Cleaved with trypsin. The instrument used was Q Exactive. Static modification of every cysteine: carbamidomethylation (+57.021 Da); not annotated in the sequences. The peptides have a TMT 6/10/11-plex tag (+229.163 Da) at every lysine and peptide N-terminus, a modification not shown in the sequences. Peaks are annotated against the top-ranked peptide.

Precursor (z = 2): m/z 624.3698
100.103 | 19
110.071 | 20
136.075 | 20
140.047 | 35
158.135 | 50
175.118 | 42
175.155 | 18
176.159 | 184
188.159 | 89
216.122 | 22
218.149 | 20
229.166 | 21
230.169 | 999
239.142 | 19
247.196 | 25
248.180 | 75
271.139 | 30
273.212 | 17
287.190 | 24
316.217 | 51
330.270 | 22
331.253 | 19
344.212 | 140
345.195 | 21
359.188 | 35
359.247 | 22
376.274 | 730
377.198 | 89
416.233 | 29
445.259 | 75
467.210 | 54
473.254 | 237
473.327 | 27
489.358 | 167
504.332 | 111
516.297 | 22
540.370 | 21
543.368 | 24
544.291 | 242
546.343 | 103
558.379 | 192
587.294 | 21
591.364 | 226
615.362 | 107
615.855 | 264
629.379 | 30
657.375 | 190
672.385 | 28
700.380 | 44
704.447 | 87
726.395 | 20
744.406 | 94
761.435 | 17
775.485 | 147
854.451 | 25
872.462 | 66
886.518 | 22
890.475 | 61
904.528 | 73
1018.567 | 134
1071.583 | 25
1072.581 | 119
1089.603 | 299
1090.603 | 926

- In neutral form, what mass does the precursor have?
  1246.725 Da, found by subtracting 1.00728 from the m/z and multiplying the difference by 2.

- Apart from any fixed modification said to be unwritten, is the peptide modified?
  No modification to report.

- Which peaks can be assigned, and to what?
  y1 = 376.274 | y2 = 504.332 | y3 = 591.364 | y4 = 704.447 | y5 = 775.485 | y6 = 904.528 | b1 = 344.212 | b2 = 473.254 | b3 = 544.291 | b4 = 657.375 | b5 = 744.406 | b6 = 872.462 | y1-NH3 = 359.247 | y6-H2O = 886.518 | b5-H2O = 726.395 | b6-H2O = 854.451 | a1 = 316.217 | a2 = 445.259 | a3 = 516.297 | a4 = 629.379 | p-H2O(2+) = 615.362 | p-NH3(2+) = 615.855 | whole tag = 230.169

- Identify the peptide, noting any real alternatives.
  NEALSQK (99%)

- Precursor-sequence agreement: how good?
  The calculated m/z comes out at 624.3716, for an error of -2.9 ppm.

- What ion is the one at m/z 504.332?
  For m/z 504.332, the assignment is y2: the last 2 residues (QK), charge 1+.